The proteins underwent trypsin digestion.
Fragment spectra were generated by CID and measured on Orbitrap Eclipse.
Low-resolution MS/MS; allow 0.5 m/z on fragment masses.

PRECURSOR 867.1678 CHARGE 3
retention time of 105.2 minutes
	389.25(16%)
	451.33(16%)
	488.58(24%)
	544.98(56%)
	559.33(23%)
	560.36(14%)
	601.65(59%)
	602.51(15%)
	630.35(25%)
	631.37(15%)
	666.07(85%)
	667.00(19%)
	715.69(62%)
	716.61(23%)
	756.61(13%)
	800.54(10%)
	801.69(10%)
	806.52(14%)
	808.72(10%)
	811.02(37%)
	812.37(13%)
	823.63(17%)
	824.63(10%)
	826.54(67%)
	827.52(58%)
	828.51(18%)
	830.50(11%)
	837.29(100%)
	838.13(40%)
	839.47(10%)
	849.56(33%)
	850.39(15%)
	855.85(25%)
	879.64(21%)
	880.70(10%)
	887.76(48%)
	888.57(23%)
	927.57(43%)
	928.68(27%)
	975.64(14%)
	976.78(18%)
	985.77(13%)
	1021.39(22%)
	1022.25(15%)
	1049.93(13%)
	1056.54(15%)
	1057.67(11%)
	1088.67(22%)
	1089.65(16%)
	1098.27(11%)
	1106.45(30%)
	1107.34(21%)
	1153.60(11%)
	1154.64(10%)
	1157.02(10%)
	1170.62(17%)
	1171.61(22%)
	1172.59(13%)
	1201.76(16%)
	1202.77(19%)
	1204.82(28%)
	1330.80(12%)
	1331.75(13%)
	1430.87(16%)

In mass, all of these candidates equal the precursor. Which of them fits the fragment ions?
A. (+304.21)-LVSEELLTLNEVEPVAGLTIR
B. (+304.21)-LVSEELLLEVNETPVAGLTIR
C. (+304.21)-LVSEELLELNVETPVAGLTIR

Answer: B, (+304.21)-LVSEELLLEVNETPVAGLTIR.

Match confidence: 0.99
Ions assigned:
* 389.25 = y3
* 544.98 = b7++
* 559.33 = y5
* 630.35 = y6
* 666.07 = b9++
* 715.69 = b10++
* 756.61 = y14++
* 826.54 = y8
* 837.29 = b12++
* 887.76 = b13++
* 927.57 = y9
* 928.68 = y9 13C
* 975.64 = b6
* 976.78 = b15-H2O++
* 985.77 = b15++
* 1021.39 = b16++
* 1049.93 = b17++
* 1056.54 = y10
* 1057.67 = y10 13C
* 1088.67 = b7
* 1089.65 = b7 13C
* 1106.45 = b18++
* 1153.60 = y11-NH3
* 1154.64 = y11-NH3 13C
* 1170.62 = y11
* 1201.76 = b8
* 1330.80 = b9